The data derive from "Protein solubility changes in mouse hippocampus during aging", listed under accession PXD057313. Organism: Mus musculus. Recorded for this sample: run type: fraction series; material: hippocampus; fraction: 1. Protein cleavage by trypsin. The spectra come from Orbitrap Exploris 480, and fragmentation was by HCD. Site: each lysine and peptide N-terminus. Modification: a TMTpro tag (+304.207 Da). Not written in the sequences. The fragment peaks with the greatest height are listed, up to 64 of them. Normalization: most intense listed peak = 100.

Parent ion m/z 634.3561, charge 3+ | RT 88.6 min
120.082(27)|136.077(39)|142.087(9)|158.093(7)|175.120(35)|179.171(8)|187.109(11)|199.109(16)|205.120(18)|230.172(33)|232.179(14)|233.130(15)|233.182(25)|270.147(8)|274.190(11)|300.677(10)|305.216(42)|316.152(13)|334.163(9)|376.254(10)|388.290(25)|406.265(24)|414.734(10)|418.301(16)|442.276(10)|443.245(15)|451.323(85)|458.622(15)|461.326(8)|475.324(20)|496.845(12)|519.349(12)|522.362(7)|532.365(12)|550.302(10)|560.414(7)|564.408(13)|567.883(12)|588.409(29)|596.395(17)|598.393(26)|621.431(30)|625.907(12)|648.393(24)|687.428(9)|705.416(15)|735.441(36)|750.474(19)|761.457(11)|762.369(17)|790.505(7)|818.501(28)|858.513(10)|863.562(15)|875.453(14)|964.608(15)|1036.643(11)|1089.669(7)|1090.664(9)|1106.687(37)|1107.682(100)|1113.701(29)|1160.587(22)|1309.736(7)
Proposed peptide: HASLDGASPYFK (99%)
Modified residues: only the fixed ones
Calculated monoisotopic mass: 1900.0340 Da
Precursor mass error: +6.6 ppm
Explained intensity: 23%
Backbone bonds with an ion: 8 of 11
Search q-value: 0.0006
Source protein: Voltage-dependent calcium channel beta subunit-associated regulatory protein (Cbarp, Q66L44)
Residues: 288-299
Organism: Mus musculus
Fragment annotation: F immonium at 120.082; Y immonium at 136.077; b3^2+ at 300.677; intact tag at 305.216; b5^2+ at 414.734; b1 at 442.276; b6^2+ at 443.245; y1 at 451.323; y2 at 598.393; y3 at 761.457; y4 at 858.513